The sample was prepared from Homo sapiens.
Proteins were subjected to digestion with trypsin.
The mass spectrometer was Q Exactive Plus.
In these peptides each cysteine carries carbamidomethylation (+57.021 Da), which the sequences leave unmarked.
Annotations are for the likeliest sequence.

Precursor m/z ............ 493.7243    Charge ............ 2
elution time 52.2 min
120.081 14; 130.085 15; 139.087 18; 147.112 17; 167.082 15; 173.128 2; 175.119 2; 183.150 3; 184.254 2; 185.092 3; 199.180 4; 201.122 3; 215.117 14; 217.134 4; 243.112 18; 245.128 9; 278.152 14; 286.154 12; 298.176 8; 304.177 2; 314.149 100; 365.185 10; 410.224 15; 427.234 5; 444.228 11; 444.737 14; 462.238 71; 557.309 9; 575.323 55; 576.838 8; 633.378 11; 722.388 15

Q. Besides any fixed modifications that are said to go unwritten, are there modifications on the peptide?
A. Yes. Modification list: phosphorylation on S1.

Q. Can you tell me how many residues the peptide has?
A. It contains 8 residues.

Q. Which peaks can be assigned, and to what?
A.
- 147.112: y1 +K
- 278.152: y2 +M
- 365.185: y3 +S
- 462.238: y4 +P
- 575.323: y5 +L
- 722.388: y6 +F
- 410.224: y7 2+ +P
- 130.085: y1-NH3
- 444.228: y4-H2O
- 557.309: y5-H2O
- 167.082: b2-H3PO4
- 314.149: b3-H3PO4
- 427.234: b4-H3PO4
- 444.737: precursor-H3PO4 2+
- 185.092: internal PS
- 217.134: internal PF-CO
- 245.128: internal PF
- 298.176: internal LPS
- 120.081: imm. F

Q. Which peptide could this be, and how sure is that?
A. S[+79.9663]PFLPSMK (99%)

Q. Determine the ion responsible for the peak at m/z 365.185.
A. m/z 365.185 = y3; the last 3 residues (SMK), charge 1+.

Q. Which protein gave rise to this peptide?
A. AT-rich interactive domain-containing protein 1B (ARID1B, Q8NFD5), residues 1642 to 1649.

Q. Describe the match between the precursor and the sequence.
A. m/z (calc) = 493.7245; error = -0.4 ppm.